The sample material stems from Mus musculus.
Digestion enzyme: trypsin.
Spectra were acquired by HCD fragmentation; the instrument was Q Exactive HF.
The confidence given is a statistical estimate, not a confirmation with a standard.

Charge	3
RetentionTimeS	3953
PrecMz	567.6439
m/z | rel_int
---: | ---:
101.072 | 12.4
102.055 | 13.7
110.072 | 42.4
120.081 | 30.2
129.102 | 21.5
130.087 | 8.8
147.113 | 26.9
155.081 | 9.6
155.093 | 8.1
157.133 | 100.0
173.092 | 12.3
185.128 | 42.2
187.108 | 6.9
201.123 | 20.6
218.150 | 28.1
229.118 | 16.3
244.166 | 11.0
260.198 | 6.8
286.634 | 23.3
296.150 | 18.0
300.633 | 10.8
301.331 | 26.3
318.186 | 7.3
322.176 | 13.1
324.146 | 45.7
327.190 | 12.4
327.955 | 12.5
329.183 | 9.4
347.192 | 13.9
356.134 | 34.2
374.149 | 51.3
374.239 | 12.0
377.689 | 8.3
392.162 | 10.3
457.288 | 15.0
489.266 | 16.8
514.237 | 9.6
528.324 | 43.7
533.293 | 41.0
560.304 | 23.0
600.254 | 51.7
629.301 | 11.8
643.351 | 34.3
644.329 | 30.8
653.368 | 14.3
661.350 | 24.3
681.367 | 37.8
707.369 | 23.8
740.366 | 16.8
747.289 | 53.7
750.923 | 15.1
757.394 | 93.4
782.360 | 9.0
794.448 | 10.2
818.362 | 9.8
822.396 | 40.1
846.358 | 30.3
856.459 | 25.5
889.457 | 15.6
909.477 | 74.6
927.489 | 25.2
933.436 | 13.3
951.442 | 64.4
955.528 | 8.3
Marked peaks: 909.477 [b9-H2O+], 533.293 [y5+], 681.367 [b7-H2O+], 644.329 [y6-NH3+], 218.150 [y2+], 147.113 [y1+], 927.489 [b9+], 661.350 [y6+], 129.102 [y1-H2O+], 201.123 [y2-NH3+], 889.457 [y8+], 750.923 [y14++], 347.192 [y3+], 102.055 [a1+], 322.176 [y6-H2O++], 101.072 [Q immonium], 173.092 [a2+], 794.448 [b8-H2O+], 329.183 [y3-H2O+], 130.087 [y1-NH3+]
Proposed sequence: EAATRGILDIQSVEAK
How sure: 0.99
PTMs: none
Chemical formula: C72H125N21O26
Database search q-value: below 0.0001
From protein: Small VCP/p97-interacting protein (Svip, Q3UZP4)
Precursor neutral mass: 1699.910 Da